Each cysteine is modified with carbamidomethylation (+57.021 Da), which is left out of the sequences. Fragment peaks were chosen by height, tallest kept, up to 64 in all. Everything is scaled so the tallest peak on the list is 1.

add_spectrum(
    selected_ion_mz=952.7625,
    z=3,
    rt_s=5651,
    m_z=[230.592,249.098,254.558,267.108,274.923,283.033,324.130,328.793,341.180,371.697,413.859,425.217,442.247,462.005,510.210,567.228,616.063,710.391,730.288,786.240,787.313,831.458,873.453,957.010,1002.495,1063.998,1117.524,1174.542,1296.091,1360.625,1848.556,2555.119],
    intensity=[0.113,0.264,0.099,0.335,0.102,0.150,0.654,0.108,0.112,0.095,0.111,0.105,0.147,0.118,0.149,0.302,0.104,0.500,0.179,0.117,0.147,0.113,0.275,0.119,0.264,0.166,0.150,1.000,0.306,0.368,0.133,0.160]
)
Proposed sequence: (ac)-SHGWGYGPTNGPDKWGDEYPVANGPR, 90%
Modified residues: acetylation on the N-terminus
Chemical formula: C128H174N36O40
Precursor error: -1.1 ppm
Explained intensity: 69%
Bonds covered: 12 of 25
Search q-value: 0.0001
Source protein: Carbonic anhydrase (cahz, A0A671VMP8)
Residues: 2-27
Protein's organism: Sparus aurata
Residues whose order the peaks leave open: S1-H2, P8-K14, P20-R26
Annotation: b2-H2O (249.098); b2 (267.108); b3 (324.130); internal-PDK (341.180); b4 (510.210); b5 (567.228); y7 (710.391); b6 (730.288); b7 (787.313); y8 (873.453); y9 (1002.495); y20^2 (1063.998); y10 (1117.524); y11 (1174.542); y12 (1360.625)

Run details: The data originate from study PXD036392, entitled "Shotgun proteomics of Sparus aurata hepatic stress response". The sample under study is from Sparus aurata. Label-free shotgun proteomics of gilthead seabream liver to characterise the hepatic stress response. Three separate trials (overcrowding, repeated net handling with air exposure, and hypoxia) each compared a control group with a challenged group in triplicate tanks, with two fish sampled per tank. Recorded for this sample: material: liver; trial: overcrowding; time: 54 days. For digestion, trypsin was used. The peptides were measured on Q Exactive.